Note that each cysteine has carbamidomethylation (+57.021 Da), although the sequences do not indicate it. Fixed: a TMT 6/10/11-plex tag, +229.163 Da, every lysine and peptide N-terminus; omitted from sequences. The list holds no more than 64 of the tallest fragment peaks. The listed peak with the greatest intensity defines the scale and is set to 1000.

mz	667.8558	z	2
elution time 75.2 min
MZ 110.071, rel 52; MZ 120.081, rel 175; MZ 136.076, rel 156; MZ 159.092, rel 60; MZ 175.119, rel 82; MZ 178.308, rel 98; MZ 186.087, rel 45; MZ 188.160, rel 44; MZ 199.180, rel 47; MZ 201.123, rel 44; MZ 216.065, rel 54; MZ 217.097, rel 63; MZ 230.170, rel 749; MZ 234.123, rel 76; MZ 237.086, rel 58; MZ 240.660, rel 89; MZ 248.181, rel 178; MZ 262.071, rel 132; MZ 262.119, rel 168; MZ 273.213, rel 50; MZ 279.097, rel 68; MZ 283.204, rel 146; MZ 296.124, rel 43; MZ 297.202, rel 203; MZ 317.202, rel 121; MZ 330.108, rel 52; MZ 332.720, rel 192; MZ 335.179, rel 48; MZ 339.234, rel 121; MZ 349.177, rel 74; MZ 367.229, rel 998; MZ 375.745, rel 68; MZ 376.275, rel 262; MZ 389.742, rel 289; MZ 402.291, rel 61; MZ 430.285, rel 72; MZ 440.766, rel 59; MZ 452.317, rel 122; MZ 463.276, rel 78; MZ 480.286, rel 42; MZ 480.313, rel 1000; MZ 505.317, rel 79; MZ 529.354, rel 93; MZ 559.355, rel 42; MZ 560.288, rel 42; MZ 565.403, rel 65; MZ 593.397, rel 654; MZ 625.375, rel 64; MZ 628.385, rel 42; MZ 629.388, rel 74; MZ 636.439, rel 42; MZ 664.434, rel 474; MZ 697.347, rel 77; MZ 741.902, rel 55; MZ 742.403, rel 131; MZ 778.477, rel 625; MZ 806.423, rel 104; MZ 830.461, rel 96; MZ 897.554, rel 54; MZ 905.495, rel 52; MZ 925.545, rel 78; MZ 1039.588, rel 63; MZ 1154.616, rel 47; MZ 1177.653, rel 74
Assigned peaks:
| m/z | ion |
|---|---|
| 296.124 | y2 +NY |
| 367.229 | b1 +H |
| 480.313 | b2 +I |
| 593.397 | b3 +L |
| 664.434 | b4 +A |
| 332.720 | b4²⁺ |
| 778.477 | b5 +N |
| 389.742 | b5²⁺ |
| 925.545 | b6 +F |
| 463.276 | b6²⁺ |
| 1039.588 | b7 +N |
| 279.097 | y2-NH3 |
| 339.234 | a1 |
| 452.317 | a2 |
| 565.403 | a3 |
| 636.439 | a4 |
| 897.554 | a6 |
| 186.087 | internal AN |
| 234.123 | internal NF-CO |
| 262.119 | internal NF |
| 110.071 | immonium H |
| 120.081 | immonium F |
| 136.076 | immonium Y |
| 230.170 | intact tag |
Candidates, best first:
1. HILANFNNY [0.99]
Elemental formula: C59[13C]4H92N15[15N]O16
Calculated mass: 1333.6982 Da
Share of listed intensity explained: 66%
Cleavages seen: 7 of 8
Source protein: Translationally-controlled tumor protein (Tpt1, P63028)
Residues: 124-132
Protein's organism: Mus musculus
Precursor neutral mass: 1333.697 Da
Order not fixed by the main ion series: N8-Y9

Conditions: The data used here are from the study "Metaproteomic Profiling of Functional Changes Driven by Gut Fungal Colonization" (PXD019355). Biological source: Mus musculus. Sample conditions: material: jejunal tissue. The protease here was trypsin. Instrument = Orbitrap Fusion Lumos; fragmentation = HCD.